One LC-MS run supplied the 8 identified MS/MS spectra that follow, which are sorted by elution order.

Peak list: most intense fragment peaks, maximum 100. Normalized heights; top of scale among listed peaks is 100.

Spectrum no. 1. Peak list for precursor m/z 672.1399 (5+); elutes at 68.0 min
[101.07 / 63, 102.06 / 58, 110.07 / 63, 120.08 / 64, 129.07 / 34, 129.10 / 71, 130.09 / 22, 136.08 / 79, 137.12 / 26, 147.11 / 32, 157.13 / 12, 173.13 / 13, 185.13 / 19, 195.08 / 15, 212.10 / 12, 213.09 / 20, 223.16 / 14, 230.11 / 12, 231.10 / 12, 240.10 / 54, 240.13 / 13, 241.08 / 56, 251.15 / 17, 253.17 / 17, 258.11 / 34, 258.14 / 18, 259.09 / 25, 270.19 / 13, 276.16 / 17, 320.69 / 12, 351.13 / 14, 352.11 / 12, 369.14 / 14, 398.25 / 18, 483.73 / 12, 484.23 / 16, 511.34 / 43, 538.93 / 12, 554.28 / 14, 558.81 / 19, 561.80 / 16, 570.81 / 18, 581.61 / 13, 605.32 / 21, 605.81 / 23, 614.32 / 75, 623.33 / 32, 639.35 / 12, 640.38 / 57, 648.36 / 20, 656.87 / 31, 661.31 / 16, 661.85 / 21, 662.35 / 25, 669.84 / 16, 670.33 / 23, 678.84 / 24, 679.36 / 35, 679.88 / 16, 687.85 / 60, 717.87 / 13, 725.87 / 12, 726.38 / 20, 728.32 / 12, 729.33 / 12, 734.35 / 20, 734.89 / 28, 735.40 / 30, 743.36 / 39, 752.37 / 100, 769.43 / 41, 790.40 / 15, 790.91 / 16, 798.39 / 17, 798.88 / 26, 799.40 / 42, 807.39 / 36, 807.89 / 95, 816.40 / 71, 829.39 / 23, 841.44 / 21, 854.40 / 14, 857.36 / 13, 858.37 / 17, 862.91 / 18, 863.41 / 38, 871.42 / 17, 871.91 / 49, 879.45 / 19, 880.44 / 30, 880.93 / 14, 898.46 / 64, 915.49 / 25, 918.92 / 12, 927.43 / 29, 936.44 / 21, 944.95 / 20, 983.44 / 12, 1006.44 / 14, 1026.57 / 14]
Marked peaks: 147.11 = y1 +K; 276.16 = y2 +E; 558.81 = y9++; 623.33 = y10++ +E; 687.85 = y11++ +E; 752.37 = y12++ +E; 816.40 = y13++ +Q; 944.95 = y15++ +EQ; 270.19 = b2 +IR; 398.25 = b3 +Q; 511.34 = b4 +L; 640.38 = b5 +E; 320.69 = b5++; 769.43 = b6 +E; 898.46 = b7 +E; 1026.57 = b8 +K; 570.81 = b9++ +N; 614.32 = b10++ +S; 734.89 = b12++ +LQ; 129.10 = y1-H2O; 130.09 = y1-NH3; 258.14 = y2-H2O; 678.84 = y11-H2O++; 743.36 = y12-H2O++; 807.39 = y13-H2O++; 807.89 = y13-NH3++; 871.42 = y14-H2O++; 871.91 = y14-NH3++; 936.44 = y15-NH3++; 253.17 = b2-NH3; 561.80 = b9-H2O++; 605.32 = b10-H2O++; 605.81 = b10-NH3++; 662.35 = b11-NH3++; 726.38 = b12-NH3++; 790.91 = b13-NH3++; 230.11 = int(QE-CO); 231.10 = int(EE-CO); 240.10 = int(QE-H2O); 241.08 = int(EE-H2O); 258.11 = int(QE); 259.09 = int(EE); 101.07 = imm Q; 102.06 = imm E; 735.40 = b12++ isotope
Shortlist:
* IRQLEEEKNSLQEQQEEEEEARKNLEK (very strong)
Molecular formula: C138H230N42O55 | Monoisotopic mass: 3355.6492 Da | Matched intensity: 58% | Cleavages seen: 17 of 26 | Source protein: Myosin-10 (MYH10, P35580) | Organism: Homo sapiens | Measured neutral mass: 3355.663 Da | Order not fixed by the main ion series: I1-R2, L11-Q12, E13-Q14, E19-L25

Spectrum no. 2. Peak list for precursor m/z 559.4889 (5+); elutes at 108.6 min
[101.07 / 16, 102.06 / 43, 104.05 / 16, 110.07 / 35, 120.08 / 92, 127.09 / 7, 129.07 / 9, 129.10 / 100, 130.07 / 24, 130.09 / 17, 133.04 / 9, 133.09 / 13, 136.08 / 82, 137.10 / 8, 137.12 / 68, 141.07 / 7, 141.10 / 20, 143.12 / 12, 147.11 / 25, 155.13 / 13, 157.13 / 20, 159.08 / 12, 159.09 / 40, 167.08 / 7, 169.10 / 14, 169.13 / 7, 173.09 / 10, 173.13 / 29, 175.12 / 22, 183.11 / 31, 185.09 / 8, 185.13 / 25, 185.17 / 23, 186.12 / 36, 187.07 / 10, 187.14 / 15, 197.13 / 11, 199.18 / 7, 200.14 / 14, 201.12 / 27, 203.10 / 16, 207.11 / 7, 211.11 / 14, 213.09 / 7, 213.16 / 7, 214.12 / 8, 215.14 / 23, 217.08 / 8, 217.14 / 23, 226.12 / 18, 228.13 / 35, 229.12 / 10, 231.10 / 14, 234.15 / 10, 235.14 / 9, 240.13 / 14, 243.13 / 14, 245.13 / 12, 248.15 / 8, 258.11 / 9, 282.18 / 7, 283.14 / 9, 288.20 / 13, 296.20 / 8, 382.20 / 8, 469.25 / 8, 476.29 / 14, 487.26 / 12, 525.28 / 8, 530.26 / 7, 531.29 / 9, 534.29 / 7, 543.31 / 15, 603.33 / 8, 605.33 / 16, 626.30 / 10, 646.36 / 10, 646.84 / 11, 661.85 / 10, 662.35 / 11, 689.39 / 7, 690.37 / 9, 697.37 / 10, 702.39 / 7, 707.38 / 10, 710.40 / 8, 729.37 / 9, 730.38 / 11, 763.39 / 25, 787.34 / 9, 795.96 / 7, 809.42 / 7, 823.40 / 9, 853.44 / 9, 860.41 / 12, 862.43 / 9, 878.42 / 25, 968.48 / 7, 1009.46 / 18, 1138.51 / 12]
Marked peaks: 147.11 = y1 +K; 234.15 = y2 +S; 476.29 = y4 +NK; 605.33 = y5 +E; 763.39 = y7 +GT; 382.20 = y7++; 878.42 = y8 +D; 1009.46 = y9 +M; 1138.51 = y10 +E; 626.30 = y11++ +I; 228.13 = b2 +LN; 129.10 = y1-H2O; 130.09 = y1-NH3; 860.41 = y8-H2O; 211.11 = b2-NH3; 200.14 = a2; 101.07 = imm Q; 102.06 = imm E; 104.05 = imm M
Shortlist:
* LNVTEQEKIDKLMIEMDGTENKSK (strong)
Molecular formula: C117H201N31O43S2 | Monoisotopic mass: 2792.3936 Da | Matched intensity: 26% | Cleavages seen: 10 of 23 | Source protein: Alpha-enolase (ENO1, P06733) | Organism: Homo sapiens | Measured neutral mass: 2792.408 Da | Order not fixed by the main ion series: L1-N2, V3-M13, G18-T19, N21-K22

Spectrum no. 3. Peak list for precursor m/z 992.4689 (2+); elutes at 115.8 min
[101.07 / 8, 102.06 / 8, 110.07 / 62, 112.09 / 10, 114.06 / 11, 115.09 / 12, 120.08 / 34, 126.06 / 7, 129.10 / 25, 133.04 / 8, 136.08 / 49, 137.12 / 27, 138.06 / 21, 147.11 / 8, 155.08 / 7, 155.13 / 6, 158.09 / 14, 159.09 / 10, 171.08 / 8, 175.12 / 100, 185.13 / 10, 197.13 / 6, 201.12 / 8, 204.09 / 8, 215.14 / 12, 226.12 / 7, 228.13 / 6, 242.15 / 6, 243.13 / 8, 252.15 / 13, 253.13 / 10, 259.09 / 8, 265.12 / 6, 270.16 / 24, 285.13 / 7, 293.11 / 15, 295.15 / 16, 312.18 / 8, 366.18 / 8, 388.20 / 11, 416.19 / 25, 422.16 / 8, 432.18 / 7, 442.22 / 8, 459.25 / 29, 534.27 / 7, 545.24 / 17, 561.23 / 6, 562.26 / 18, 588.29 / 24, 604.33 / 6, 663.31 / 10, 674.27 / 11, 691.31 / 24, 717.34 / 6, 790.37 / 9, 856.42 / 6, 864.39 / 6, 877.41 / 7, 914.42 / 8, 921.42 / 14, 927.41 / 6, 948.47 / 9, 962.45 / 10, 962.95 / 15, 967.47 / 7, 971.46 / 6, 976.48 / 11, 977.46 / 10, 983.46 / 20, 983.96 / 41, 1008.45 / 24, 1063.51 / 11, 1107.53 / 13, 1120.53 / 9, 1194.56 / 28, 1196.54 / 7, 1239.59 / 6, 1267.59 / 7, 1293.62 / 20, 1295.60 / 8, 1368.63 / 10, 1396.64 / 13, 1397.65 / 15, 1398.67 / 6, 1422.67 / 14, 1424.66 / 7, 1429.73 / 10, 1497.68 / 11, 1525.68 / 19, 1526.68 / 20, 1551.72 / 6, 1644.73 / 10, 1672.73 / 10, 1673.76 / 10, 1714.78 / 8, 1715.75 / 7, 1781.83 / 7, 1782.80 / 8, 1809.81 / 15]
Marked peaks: 175.12 = y1 +R; 312.18 = y2 +H; 459.25 = y3 +F; 588.29 = y4 +E; 717.34 = y5 +E; 864.39 = y6 +F; 921.42 = y7 +G; 1008.45 = y8 +S; 1107.53 = y9 +V; 1194.56 = y10 +S; 1293.62 = y11 +V; 1422.67 = y12 +E; 1551.72 = y13 +E; 1714.78 = y14 +Y; 114.06 = b1 +(ac)-A; 270.16 = b2 +R; 562.26 = b4 +YE; 691.31 = b5 +E; 790.37 = b6 +V; 877.41 = b7 +S; 976.48 = b8 +V; 1063.51 = b9 +S; 1120.53 = b10 +G; 1267.59 = b11 +F; 1396.64 = b12 +E; 1525.68 = b13 +E; 1672.73 = b14 +F; 1809.81 = b15 +H; 158.09 = y1-NH3; 295.15 = y2-NH3; 442.22 = y3-NH3; 252.15 = b2-H2O; 253.13 = b2-NH3; 416.19 = b3-NH3; 545.24 = b4-NH3; 674.27 = b5-NH3; 663.31 = a5; 1497.68 = a13; 983.46 = parent-H2O++; 983.96 = parent-NH3++; 259.09 = int(EE); 265.12 = int(YE-CO); 285.13 = int(FH); 293.11 = int(YE); 422.16 = int(YEE); 102.06 = imm E; 110.07 = imm H; 112.09 = imm R-NH3; 120.08 = imm F; 136.08 = imm Y; 1397.65 = b12 isotope; 1526.68 = b13 isotope
Shortlist:
* (ac)-ARYEEVSVSGFEEFHR (very strong)
Molecular formula: C88H126N24O29 | Monoisotopic mass: 1982.9123 Da | Matched intensity: 68% | Cleavages seen: 15 of 15 | Source protein: Thioredoxin domain-containing protein 17 (TXNDC17, Q9BRA2) | Organism: Homo sapiens | Measured neutral mass: 1982.923 Da | Order not fixed by the main ion series: none

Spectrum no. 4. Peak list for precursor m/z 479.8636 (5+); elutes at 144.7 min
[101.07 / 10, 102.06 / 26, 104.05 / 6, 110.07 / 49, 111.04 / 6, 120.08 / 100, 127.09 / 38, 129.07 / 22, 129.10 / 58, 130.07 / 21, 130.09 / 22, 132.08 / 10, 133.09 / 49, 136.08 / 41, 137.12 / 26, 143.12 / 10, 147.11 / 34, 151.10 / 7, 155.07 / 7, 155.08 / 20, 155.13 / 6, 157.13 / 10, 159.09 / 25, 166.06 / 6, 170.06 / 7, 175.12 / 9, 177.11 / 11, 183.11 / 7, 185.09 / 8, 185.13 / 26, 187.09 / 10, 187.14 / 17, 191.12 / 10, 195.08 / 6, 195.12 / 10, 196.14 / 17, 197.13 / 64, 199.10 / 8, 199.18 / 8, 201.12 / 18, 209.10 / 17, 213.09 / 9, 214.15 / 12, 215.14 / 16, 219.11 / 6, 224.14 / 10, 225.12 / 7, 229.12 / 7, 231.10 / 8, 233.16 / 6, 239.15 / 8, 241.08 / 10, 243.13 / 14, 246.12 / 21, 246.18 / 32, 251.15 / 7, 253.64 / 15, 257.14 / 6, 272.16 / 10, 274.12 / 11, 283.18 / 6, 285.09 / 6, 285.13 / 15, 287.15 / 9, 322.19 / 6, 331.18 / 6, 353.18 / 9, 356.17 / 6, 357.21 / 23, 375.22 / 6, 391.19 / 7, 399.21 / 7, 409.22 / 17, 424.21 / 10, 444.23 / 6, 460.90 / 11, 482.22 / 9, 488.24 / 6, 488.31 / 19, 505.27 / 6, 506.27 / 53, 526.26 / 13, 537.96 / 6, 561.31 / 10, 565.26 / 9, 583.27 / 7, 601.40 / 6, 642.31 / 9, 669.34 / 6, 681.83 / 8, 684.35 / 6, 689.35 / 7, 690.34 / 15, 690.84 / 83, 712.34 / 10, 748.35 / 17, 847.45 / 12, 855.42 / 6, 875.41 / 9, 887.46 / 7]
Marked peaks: 147.11 = y1 +K; 246.18 = y2 +V; 375.22 = y3 +E; 488.31 = y4 +L; 561.31 = y14+++; 129.10 = y1-H2O; 130.09 = y1-NH3; 357.21 = y3-H2O; 224.14 = b2-H2O; 225.12 = b2-NH3; 353.18 = b3-H2O; 482.22 = b4-H2O; 583.27 = b5-H2O; 526.26 = b9-H2O++; 101.07 = a1; 214.15 = a2; 322.19 = int(LAH); 356.17 = int(AHF); 102.06 = imm E; 104.05 = imm M; 110.07 = imm H; 120.08 = imm F
Shortlist:
* QIEETLAHFHLTKDMLLEVK (strong)
Molecular formula: C108H175N27O32S | Monoisotopic mass: 2394.2617 Da | Matched intensity: 30% | Cleavages seen: 5 of 19 | Source protein: Hexokinase-1 (HK1, P19367) | Organism: Homo sapiens | Measured neutral mass: 2394.282 Da | Order not fixed by the main ion series: Q1-L6, A7-L16

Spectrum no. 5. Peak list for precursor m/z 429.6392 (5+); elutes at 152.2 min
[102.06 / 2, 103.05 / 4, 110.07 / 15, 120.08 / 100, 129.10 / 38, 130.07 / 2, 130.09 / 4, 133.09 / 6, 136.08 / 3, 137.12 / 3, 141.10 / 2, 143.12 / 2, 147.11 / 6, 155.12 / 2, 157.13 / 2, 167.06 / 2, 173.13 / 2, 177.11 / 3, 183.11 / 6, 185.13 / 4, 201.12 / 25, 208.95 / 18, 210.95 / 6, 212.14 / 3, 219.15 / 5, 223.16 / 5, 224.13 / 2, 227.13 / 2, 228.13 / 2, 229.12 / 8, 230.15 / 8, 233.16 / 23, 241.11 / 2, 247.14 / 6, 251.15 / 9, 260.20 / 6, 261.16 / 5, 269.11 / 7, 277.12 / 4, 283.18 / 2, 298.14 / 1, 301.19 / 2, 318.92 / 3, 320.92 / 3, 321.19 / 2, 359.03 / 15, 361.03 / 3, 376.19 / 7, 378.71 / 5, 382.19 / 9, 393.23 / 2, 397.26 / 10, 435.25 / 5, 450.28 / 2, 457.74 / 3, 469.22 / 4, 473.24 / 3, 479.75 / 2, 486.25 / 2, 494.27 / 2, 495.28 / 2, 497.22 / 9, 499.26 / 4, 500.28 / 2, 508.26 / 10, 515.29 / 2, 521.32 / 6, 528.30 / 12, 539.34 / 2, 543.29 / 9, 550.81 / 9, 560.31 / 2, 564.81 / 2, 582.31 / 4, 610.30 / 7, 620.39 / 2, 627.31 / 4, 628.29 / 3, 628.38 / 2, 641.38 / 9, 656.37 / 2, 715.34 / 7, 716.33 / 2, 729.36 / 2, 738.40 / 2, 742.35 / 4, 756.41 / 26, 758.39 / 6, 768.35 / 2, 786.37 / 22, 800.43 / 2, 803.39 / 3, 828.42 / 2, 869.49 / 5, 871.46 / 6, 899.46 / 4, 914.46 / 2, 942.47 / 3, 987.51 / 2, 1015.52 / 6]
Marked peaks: 147.11 = y1 +K; 260.20 = y2 +L; 397.26 = y3 +H; 528.30 = y4 +M; 641.38 = y5 +L; 321.19 = y5++; 756.41 = y6 +D; 378.71 = y6++; 869.49 = y7 +L; 435.25 = y7++; 230.15 = b2 +TK; 301.19 = b3 +A; 473.24 = b5 +GD; 479.75 = b9++; 1015.52 = b10 +G; 508.26 = b10++; 564.81 = b11++ +I; 129.10 = y1-H2O; 130.09 = y1-NH3; 738.40 = y6-H2O; 212.14 = b2-H2O; 283.18 = b3-H2O; 499.26 = b10-H2O++; 376.19 = int(FLD); 382.19 = int(LMH); 495.28 = int(LMHL); 497.22 = int(DLMH); 110.07 = imm H; 120.08 = imm F
Shortlist:
* TKAGDLRDTGIFLDLMHLK (very strong)
Molecular formula: C95H158N26O28S | Monoisotopic mass: 2143.1460 Da | Matched intensity: 49% | Cleavages seen: 13 of 18 | Source protein: X-ray repair cross-complementing protein 6 (XRCC6, P12956) | Organism: Homo sapiens | Measured neutral mass: 2143.160 Da | Order not fixed by the main ion series: T1-K2, G4-D5, L6-T9

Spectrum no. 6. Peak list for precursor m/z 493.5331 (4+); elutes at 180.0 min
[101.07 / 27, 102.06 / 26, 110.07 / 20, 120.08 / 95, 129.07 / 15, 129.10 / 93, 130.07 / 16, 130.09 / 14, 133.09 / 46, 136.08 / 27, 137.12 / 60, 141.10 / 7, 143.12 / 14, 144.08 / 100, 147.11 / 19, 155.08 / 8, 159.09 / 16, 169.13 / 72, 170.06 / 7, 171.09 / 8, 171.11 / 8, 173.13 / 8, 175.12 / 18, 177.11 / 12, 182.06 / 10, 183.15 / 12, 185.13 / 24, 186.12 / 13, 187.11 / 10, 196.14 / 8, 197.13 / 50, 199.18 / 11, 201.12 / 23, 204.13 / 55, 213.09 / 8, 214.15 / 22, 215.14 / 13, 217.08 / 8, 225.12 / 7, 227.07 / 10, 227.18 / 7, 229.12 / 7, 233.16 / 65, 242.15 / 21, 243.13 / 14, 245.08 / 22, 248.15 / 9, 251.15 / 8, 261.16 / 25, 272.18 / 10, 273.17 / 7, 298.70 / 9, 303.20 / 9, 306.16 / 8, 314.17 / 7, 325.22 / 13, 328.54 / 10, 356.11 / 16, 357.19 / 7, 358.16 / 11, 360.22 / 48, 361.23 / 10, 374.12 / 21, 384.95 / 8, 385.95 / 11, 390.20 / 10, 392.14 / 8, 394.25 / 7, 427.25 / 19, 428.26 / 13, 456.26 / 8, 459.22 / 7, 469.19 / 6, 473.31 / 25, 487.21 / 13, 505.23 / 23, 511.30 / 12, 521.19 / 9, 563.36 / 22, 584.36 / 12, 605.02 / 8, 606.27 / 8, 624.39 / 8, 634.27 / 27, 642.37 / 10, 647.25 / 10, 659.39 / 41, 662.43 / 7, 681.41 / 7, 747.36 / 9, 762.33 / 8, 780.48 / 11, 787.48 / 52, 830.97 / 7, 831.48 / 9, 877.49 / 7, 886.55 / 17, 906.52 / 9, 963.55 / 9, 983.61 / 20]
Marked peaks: 147.11 = y1 +K; 204.13 = y2 +G; 303.20 = y3 +V; 360.22 = y4 +G; 473.31 = y5 +I; 659.39 = y6 +W; 787.48 = y7 +K; 394.25 = y7++; 886.55 = y8 +V; 983.61 = y9 +P; 328.54 = y9+++; 261.16 = b2 +FI; 390.20 = b3 +E; 505.23 = b4 +D; 634.27 = b5 +E; 747.36 = b6 +L; 129.10 = y1-H2O; 130.09 = y1-NH3; 186.12 = y2-H2O; 187.11 = y2-NH3; 233.16 = a2; 606.27 = a5; 325.22 = int(PVK); 356.11 = int(EDE-H2O); 357.19 = int(WIG); 358.16 = int(IED); 374.12 = int(EDE); 428.26 = int(KWI); 456.26 = int(WIGV); 511.30 = int(PVKW); 624.39 = int(PVKWI); 681.41 = int(PVKWIG); 101.07 = imm Q; 102.06 = imm E; 120.08 = imm F; 159.09 = imm W
Shortlist:
* FIEDELQIPVKWIGVGK (very strong)
Molecular formula: C94H147N21O25 | Monoisotopic mass: 1970.0877 Da | Matched intensity: 47% | Cleavages seen: 14 of 16 | Source protein: Adenylosuccinate synthetase isozyme 2 (ADSS2, P30520) | Organism: Homo sapiens | Measured neutral mass: 1970.103 Da | Order not fixed by the main ion series: F1-I2, Q7-I8

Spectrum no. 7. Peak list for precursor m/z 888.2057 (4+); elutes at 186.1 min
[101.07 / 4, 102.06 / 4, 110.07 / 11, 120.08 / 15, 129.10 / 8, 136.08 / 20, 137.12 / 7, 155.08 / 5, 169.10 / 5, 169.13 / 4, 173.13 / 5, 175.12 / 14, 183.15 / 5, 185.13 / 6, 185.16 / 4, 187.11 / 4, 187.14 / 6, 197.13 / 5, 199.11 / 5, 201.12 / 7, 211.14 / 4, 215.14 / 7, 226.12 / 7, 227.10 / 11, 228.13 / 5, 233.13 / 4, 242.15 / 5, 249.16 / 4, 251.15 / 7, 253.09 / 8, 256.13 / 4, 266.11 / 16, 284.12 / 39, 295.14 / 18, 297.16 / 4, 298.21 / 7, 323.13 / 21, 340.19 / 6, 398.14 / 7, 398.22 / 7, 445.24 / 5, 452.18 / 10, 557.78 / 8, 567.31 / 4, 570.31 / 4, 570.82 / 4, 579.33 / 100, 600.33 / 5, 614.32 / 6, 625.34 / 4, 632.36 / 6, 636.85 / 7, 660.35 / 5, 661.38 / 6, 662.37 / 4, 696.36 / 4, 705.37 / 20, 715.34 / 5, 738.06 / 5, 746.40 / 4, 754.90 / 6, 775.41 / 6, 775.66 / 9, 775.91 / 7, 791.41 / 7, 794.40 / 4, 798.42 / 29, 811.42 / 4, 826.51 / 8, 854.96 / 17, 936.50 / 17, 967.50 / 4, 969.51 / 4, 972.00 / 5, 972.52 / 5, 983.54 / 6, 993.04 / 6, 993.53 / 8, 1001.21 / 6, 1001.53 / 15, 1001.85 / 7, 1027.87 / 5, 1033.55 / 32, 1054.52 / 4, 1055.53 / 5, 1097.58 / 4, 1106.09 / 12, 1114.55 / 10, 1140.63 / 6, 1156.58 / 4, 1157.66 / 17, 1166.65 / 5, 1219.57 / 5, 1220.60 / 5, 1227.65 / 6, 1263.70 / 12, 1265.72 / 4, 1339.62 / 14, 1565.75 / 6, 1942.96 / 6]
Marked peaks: 175.12 = y1 +R; 1157.66 = y11; 579.33 = y11++; 636.85 = y12++ +D; 705.37 = y13++ +H; 754.90 = y14++ +V; 798.42 = y15++ +S; 854.96 = y16++ +L; 570.31 = y16+++; 936.50 = y17++ +Y; 993.04 = y18++ +L; 662.37 = y18+++; 1106.09 = y20++ +PE; 1033.55 = y28+++; 266.11 = b3 +(pyro)-QGP; 323.13 = b4 +G; 452.18 = b5 +E; 1339.62 = b13; 1140.63 = y11-NH3; 570.82 = y11-NH3++; 746.40 = y14-NH3++; 1097.58 = y20-NH3++; 295.14 = a4; 155.08 = int(GP); 169.10 = int(PA); 173.13 = int(LS-CO); 185.13 = int(AL); 187.11 = int(SV); 199.11 = int(EP-CO); 201.12 = int(LS); 226.12 = int(PAG); 227.10 = int(EP); 242.15 = int(LQ); 253.09 = int(HD); 284.12 = int(PGE); 297.16 = int(PAGA); 340.19 = int(PEL); 660.35 = int(PPPRPD); 101.07 = imm Q; 102.06 = imm E; 110.07 = imm H; 120.08 = imm F; 136.08 = imm Y; 993.53 = y18++ isotope
Shortlist:
* (pyro)-QGPGEPPPRPDLDPELYLSVHDPAGALQAAFRR (strong)
Molecular formula: C159H241N45O48 | Monoisotopic mass: 3548.7801 Da | Matched intensity: 63% | Cleavages seen: 13 of 32 | Source protein: Tapasin (TAPBP, O15533) | Organism: Homo sapiens | Measured neutral mass: 3548.794 Da | Order not fixed by the main ion series: Q1-P3, P6-D13, P14-E15, P23-R32

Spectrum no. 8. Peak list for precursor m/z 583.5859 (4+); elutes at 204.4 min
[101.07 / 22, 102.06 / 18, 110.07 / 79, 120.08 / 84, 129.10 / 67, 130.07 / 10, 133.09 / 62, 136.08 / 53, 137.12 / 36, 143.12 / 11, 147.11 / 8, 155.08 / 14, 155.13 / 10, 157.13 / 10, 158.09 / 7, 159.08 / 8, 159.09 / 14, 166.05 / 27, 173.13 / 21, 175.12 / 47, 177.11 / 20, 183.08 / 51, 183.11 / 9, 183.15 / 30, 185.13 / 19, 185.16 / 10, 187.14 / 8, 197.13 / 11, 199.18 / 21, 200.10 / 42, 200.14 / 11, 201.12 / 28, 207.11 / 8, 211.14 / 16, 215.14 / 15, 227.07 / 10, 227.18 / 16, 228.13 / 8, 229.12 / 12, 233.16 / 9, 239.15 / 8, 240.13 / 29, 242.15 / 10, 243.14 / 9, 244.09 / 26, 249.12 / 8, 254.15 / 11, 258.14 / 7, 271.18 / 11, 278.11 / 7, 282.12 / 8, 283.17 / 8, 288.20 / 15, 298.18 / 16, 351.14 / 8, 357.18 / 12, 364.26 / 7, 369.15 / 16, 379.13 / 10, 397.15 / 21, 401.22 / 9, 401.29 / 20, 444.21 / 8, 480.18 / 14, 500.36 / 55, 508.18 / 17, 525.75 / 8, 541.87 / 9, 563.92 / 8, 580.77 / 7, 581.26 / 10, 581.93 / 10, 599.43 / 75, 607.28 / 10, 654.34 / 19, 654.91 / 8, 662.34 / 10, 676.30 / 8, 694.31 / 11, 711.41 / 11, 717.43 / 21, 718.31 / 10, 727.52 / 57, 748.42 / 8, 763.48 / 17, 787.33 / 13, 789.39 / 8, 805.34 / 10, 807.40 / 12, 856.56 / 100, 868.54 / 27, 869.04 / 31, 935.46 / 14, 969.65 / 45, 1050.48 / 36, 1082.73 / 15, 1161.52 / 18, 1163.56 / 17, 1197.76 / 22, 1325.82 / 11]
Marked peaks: 175.12 = y1 +R; 288.20 = y2 +L; 401.29 = y3 +I; 500.36 = y4 +V; 599.43 = y5 +V; 727.52 = y6 +K; 364.26 = y6++; 856.56 = y7 +E; 969.65 = y8 +I; 1082.73 = y9 +L; 541.87 = y9++; 1197.76 = y10 +D; 1325.82 = y11 +Q; 763.48 = y13++ +SL; 868.54 = y15++ +PL; 711.41 = y19+++; 200.10 = b2 +AQ; 158.09 = y1-NH3; 271.18 = y2-NH3; 654.91 = y11-NH3++; 183.08 = b2-NH3; 282.12 = int(GSH); 298.18 = int(PLS); 357.18 = int(LQD); 397.15 = int(DGSH); 444.21 = int(SLQD); 654.34 = int(PLSLQD); 101.07 = imm Q; 102.06 = imm E; 110.07 = imm H; 869.04 = y15++ isotope
Shortlist:
* AQDGSHPLSLQDLIEKVVILR (very strong)
Molecular formula: C103H175N29O32 | Monoisotopic mass: 2330.2958 Da | Matched intensity: 44% | Cleavages seen: 14 of 20 | Source protein: Protein transport protein Sec31A (SEC31A, O94979) | Organism: Homo sapiens | Measured neutral mass: 2330.314 Da | Order not fixed by the main ion series: A1-Q2, D3-H6, P7-L8, S9-L10

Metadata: The sample is from Homo sapiens. The sample: material: breast tumour tissue (FFPE) spiked with super-SILAC mix. Proteins were digested with trypsin. Fragmentation type: HCD.